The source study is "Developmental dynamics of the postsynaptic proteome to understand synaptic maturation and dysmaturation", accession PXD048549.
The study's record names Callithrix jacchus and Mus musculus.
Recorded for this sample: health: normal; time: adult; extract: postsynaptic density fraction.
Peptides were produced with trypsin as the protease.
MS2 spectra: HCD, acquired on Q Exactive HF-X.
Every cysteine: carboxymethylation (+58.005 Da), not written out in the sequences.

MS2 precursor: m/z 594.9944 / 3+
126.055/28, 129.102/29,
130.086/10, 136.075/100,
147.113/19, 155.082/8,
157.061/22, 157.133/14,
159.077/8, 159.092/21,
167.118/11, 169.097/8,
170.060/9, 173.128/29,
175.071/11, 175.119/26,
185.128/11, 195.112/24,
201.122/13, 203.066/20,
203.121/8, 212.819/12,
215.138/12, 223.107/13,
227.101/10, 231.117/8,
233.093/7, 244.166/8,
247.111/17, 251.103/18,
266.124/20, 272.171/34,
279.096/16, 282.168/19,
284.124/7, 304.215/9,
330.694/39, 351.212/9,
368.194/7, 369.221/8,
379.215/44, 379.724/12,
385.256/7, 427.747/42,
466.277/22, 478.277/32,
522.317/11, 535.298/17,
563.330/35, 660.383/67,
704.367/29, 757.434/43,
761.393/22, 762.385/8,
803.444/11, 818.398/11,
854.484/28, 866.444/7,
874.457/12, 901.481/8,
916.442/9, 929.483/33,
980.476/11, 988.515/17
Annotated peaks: 175.119: y1, 272.171: y2, 369.221: y3, 466.277: y4, 563.330: y5, 282.168: y5++, 660.383: y6, 330.694: y6++, 757.434: y7, 854.484: y8, 427.747: y8++, 266.124: b3, 478.277: b5, 535.298: b6, 761.393: b8, 929.483: b10, 351.212: y3-H2O, 155.082: int. GP, 167.118: int. PP-CO, 169.097: int. PA, 195.112: int. PP, 227.101: int. PE, 284.124: int. GPE
Possible identities: {"AGHLVGPEPAPPPPPPPR": "confident, 99%"}
PTMs: none | Elemental formula: C83H127N23O21 | Theoretical neutral mass: 1781.9577 Da | Cleavages seen: 12 of 17 | Protein: Catenin delta 2 (CTNND2, A0A8I3W5R6) | Protein positions: 210-227 | Species: Callithrix jacchus | Measured neutral mass: 1781.961 Da